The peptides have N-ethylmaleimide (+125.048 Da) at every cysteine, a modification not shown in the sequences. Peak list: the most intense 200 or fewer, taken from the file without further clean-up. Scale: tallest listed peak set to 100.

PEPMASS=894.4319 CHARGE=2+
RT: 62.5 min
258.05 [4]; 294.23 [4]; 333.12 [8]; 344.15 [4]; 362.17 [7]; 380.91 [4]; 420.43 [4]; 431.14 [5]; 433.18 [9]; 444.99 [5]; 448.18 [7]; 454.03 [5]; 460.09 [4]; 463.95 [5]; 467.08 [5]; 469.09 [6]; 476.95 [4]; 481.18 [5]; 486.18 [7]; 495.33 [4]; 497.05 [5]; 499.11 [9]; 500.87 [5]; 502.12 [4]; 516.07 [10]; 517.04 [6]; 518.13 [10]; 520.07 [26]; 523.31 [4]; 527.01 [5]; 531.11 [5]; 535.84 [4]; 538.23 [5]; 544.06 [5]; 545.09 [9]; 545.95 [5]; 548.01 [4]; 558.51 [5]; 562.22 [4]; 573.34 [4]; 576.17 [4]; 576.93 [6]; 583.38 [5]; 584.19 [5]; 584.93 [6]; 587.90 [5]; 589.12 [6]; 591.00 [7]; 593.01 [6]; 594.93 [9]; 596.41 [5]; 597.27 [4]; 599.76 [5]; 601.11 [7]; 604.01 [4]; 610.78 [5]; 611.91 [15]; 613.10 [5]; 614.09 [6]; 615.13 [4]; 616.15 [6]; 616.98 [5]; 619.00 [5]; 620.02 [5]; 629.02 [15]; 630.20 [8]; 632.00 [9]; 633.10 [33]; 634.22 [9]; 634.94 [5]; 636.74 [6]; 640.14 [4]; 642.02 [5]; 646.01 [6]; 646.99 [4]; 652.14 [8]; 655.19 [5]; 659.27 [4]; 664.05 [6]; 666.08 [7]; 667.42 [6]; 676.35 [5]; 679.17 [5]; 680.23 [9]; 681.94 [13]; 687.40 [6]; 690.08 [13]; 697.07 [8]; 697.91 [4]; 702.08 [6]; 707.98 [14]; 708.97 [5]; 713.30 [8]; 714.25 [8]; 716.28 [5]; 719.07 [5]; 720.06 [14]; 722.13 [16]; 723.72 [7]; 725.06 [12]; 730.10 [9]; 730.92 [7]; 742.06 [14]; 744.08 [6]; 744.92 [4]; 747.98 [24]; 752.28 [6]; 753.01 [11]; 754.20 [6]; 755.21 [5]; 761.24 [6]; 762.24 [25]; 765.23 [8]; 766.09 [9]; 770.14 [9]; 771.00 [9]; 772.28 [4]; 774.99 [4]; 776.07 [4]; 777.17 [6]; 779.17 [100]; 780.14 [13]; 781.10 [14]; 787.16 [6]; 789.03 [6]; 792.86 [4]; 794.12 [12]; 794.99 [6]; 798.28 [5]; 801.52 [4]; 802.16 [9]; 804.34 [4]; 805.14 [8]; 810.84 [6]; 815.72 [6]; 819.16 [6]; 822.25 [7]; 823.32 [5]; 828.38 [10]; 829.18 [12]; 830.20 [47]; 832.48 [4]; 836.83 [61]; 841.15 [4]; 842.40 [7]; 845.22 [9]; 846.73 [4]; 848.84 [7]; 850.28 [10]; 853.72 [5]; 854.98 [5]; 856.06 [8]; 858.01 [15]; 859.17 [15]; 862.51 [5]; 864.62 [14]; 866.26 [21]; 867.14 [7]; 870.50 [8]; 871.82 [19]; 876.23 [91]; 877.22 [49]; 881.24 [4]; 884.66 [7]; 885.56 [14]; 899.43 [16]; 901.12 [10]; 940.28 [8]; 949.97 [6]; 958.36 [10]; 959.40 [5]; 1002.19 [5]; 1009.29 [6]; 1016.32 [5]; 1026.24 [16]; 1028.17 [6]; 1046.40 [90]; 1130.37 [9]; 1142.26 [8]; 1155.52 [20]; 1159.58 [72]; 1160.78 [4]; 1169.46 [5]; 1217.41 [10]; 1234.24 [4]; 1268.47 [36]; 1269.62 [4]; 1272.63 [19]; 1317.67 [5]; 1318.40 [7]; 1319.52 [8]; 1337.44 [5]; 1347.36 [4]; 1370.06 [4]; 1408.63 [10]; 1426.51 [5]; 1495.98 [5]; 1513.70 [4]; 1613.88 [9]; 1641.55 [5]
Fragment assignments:
y_3 +SQK: 362.17
y_4 +A: 433.18
y_5 +S: 520.07
y_6 +L: 633.10
y_7 +E: 762.24
y_8 +H: 899.43
y_9 +F: 1046.40
y_10 +I: 1159.58
y_11 +I: 1272.63
y_14++ +NGN: 779.17
y_15++ +D: 836.83
b_5: 516.07
b_6 +I: 629.02
b_7 +I: 742.06
b_9 +FH: 1026.24
b_10 +E: 1155.52
b_11 +L: 1268.47
b_13 +SA: 1426.51
b_14 +S: 1513.70
b_15 +Q: 1641.55
b_5-NH3: 499.11
b_7-NH3: 725.06
b_9-NH3: 1009.29
b_13-H2O: 1408.63
a_6: 601.11
prec-H2O++: 885.56
y_6 13C: 634.22
b_11 13C: 1269.62
ID: DDNGNIIFHELSASQK
Est. probability: 0.99
Could also be: nothing close
Elemental formula: C76H118N22O28
Intensity explained: 33%
Backbone bonds with an ion: 13 of 15
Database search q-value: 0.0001
Observed mass: 1786.849 Da

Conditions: Protease used: trypsin. These are CID spectra acquired on Orbitrap Fusion Lumos. The fragment scans are low resolution (about ±0.5 m/z).